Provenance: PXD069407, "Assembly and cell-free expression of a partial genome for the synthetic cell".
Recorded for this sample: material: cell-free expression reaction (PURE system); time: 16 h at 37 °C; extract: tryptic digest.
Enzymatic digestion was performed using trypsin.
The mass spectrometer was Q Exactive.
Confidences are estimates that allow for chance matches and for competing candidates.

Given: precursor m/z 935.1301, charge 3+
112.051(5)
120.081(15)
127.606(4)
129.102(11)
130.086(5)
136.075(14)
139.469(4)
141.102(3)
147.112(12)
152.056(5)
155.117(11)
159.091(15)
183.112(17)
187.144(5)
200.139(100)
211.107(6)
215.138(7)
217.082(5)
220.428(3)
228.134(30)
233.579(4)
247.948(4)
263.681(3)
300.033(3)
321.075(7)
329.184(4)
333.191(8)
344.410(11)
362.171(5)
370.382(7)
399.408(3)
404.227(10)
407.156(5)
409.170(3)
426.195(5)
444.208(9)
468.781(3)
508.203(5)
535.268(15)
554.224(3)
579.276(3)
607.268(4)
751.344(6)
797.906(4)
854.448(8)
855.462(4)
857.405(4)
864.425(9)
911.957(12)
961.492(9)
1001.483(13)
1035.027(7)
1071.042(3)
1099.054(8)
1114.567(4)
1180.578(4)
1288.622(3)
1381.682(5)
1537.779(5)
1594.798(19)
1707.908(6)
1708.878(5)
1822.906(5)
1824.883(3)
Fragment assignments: [(147.112, "y1+ +K"), (333.191, "y2+ +W"), (404.227, "y3+ +A"), (535.268, "y4+ +M"), (751.344, "y6+ +TD"), (864.425, "y7+ +I"), (1001.483, "y8+ +H"), (1114.567, "y9+ +L"), (1381.682, "y12+ +D[-18.0106]GL"), (1537.779, "y14+ +GV"), (1594.798, "y15+ +G"), (797.906, "y15++"), (854.448, "y16++ +L"), (1822.906, "y17+ +D"), (911.957, "y17++"), (961.492, "y18++ +V"), (1035.027, "y19++ +F"), (1099.054, "y21++ +GA"), (1180.578, "y22++ +Y"), (1288.622, "y24++ +TD"), (228.134, "b2+ +NL"), (329.184, "b3+ +T"), (444.208, "b4+ +D"), (607.268, "b5+ +Y"), (129.102, "y1-H2O+"), (130.086, "y1-NH3+"), (211.107, "b2-NH3+"), (426.195, "b4-H2O+"), (200.139, "a2+"), (579.276, "a5+"), (187.144, "int. LT-CO"), (215.138, "int. LT"), (217.082, "int. TD"), (362.171, "int. FVD"), (407.156, "int. DYGA"), (120.081, "imm F"), (136.075, "imm Y"), (159.091, "imm W")]
Rank 1: NLTDYGAFVDLGGVD[-18.0106]GLLHITDMAWK
Estimated probability: 85%
Not ruled out: something else (15%)
Chemical formula: C128H191N31O38S; Share of listed intensity explained: 75%; Bonds covered: 19 of 25; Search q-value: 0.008; From protein: Small ribosomal subunit protein bS1 (rpsA, P0AG69); Observed mass: 2802.368 Da; Residues the ladder does not order: N1-L2, G6-A7, G13-V14, D15-L17, T21-D22